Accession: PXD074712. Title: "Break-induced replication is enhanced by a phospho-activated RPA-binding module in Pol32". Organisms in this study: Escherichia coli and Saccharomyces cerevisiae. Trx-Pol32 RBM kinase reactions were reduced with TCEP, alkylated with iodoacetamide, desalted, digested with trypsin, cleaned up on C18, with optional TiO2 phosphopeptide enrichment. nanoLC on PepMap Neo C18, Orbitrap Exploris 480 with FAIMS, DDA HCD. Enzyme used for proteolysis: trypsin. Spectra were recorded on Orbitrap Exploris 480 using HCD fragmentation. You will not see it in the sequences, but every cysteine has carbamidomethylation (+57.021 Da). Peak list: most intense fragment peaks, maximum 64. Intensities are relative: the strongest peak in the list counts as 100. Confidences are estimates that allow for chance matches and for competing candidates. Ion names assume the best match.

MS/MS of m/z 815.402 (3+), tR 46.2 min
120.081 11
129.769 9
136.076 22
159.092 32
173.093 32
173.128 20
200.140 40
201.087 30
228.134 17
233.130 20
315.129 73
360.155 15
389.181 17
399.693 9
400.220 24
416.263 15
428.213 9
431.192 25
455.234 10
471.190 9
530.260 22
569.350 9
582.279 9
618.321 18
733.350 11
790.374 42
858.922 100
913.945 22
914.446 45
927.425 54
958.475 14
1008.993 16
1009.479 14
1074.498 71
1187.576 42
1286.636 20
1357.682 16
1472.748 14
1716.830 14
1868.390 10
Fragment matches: y3 = 416.263 | y5 = 618.321 | y6 = 733.350 | y7 = 790.374 | y8 = 927.425 | y9 = 1074.498 | y10 = 1187.576 | y11 = 1286.636 | y12 = 1357.682 | y15 = 1716.830 | y15^2 = 858.922 | y17^2 = 958.475 | y18^2 = 1008.993 | b2 = 201.087 | b3 = 315.129 | b4 = 428.213 | b17^2 = 913.945 | y16-NH3^2 = 914.446 | b6-H2O = 582.279 | a2 = 173.093 | a4 = 400.220 | internal NI-CO = 200.140 | internal NI = 228.134 | internal PFD = 360.155 | internal PFDA = 431.192 | internal PFDAV = 530.260 | immonium F = 120.081
Leading candidate: AENITAQPFDAVIFHGDSDQLR 99%
Intensity explained: 81% | Bond coverage: 14 of 21 | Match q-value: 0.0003 | Protein: Bifunctional protein PutA (putA, P09546) | Residues: 1245-1266 | Species: Escherichia coli | Neutral mass: 2443.184 Da